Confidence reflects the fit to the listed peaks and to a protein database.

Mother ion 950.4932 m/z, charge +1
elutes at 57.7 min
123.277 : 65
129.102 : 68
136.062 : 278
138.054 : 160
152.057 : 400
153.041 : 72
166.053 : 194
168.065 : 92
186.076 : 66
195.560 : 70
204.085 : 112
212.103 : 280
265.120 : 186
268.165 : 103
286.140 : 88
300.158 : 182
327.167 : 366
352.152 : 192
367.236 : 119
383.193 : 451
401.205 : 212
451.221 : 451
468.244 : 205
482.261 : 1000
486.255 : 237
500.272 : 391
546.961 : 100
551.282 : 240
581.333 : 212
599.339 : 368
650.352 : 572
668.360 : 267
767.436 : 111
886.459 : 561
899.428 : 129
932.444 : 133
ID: DAITVVSVM[Oxidation]
Conf.: 0.99
Calculated monoisotopic mass: 949.4790 Da | Cleavages seen: 6 of 8 | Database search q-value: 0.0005 | From protein: DNA helicase MCM9 (MCM9, Q9NXL9) | Protein positions: 592-600 | Organism: Homo sapiens | Measured neutral mass: 949.486 Da
Peak identities: 166.053: y1, 265.120: y2, 352.152: y3, 451.221: y4, 300.158: b3, 401.205: b4, 500.272: b5, 599.339: b6, 383.193: b4-H2O, 482.261: b5-H2O, 581.333: b6-H2O, 668.360: b7-H2O, 767.436: b8-H2O

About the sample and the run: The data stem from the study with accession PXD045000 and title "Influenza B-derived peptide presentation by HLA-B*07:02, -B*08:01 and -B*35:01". Sample source (organism): Homo sapiens. The sample: strain: C1R.B*35:01; material: B-lymphoblastoid cells; genotype: transfected with HLA-B*35:01; treatment: uninfected; extract: HLA class I peptides immunopurified with W6/32 antibody; fraction: pool 4. Prep note: protease digestion skipped. Data acquired on Q Exactive.